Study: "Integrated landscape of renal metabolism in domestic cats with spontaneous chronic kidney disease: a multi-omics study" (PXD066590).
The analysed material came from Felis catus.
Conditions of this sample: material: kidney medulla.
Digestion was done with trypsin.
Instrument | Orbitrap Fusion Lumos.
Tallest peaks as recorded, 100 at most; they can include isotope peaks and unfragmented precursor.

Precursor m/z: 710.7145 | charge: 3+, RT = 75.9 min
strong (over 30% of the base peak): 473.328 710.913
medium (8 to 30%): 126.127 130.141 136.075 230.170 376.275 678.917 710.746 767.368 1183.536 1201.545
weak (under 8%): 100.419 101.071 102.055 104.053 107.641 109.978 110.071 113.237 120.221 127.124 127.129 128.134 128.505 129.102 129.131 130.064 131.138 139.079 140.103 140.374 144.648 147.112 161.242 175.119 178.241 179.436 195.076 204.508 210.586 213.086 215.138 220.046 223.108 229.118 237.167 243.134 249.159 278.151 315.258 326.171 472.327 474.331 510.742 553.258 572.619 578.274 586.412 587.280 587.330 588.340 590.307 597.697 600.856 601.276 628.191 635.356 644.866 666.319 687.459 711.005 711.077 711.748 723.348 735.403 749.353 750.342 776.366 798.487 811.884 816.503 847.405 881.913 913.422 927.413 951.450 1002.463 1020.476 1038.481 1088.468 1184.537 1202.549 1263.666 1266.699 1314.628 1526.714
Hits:
* LDNVSHTPSSYIETLPK[TMT6plex] (0.99)
Theoretical neutral mass: 2129.1207 Da; Error: +0.4 ppm; Explained intensity: 62%; Protein: Nucleosome assembly protein 1 like 4 (NAP1L4, A0ABI7W9H2); Protein positions: 45-61; Organism: Felis catus; Residues the ladder does not order: L1-D2, N3-H6, P8-S9
Annotation: 376.275 y1 +K[TMT6plex], 473.328 y2 +P, 237.167 y2^2+, 586.412 y3 +L, 687.459 y4 +T, 816.503 y5 +E, 229.118 b2 +LD, 666.319 b6, 767.368 b7 +T, 951.450 b9 +PS, 1038.481 b10 +S, 1201.545 b11 +Y, 601.276 b11^2+, 1314.628 b12 +I, 798.487 y5-H2O, 749.353 b7-H2O, 750.342 b7-NH3, 1020.476 b10-H2O, 510.742 b10-H2O^2+, 1183.536 b11-H2O, 1526.714 b14-H2O, 215.138 int(TL), 243.134 int(IE), 102.055 imm(E), 110.071 imm(H), 136.075 imm(Y), 230.170 tag ion, 126.127 tag reporter, 127.124 tag reporter, 127.129 tag reporter, 128.134 tag reporter, 129.131 tag reporter, 130.141 tag reporter, 131.138 tag reporter, 474.331 y2 isotope, 1184.537 b11-H2O isotope, 1202.549 b11 isotope